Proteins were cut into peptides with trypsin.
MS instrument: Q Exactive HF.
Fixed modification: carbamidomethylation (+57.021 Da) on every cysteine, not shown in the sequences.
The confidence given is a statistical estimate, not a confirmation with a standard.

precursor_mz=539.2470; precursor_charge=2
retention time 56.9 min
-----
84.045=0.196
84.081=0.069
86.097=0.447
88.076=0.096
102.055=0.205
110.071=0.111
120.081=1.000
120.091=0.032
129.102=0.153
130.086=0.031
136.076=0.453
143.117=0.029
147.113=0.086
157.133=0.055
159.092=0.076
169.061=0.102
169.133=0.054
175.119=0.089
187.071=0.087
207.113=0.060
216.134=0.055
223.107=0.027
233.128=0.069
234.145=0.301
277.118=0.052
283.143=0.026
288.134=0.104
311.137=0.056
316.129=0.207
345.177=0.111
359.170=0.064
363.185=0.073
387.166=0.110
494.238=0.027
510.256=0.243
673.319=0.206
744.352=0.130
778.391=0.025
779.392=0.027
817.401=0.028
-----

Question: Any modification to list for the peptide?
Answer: Negative.

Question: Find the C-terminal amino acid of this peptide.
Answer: The residue is lysine (K).

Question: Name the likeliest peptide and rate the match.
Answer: EGFAYFESK
Conf.: almost certain

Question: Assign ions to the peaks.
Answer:
* 147.113 = y1
* 234.145 = y2
* 363.185 = y3
* 510.256 = y4
* 673.319 = y5
* 744.352 = y6
* 187.071 = b2
* 129.102 = y1-H2O
* 130.086 = y1-NH3
* 216.134 = y2-H2O
* 345.177 = y3-H2O
* 169.061 = b2-H2O
* 316.129 = b3-H2O
* 387.166 = b4-H2O
* 102.055 = a1
* 277.118 = internal FE
* 283.143 = internal YF-CO
* 311.137 = internal YF
* 84.045 = immonium E-H2O
* 84.081 = immonium K-NH3
* 120.081 = immonium F
* 136.076 = immonium Y

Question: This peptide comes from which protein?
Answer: Aminopeptidase N (pepN, A0AAJ6ARN3, Microbacterium maritypicum), residues 238 to 246; it is shared, with other genes numbering 1.

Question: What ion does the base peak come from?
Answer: What appears at m/z 120.081 is immonium F, namely the immonium ion of phenylalanine.

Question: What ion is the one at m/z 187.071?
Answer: m/z 187.071 corresponds to b2, i.e. the first 2 residues (EG), charge 1+.

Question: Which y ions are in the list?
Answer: y1, y2, y3, y4, y5 and y6.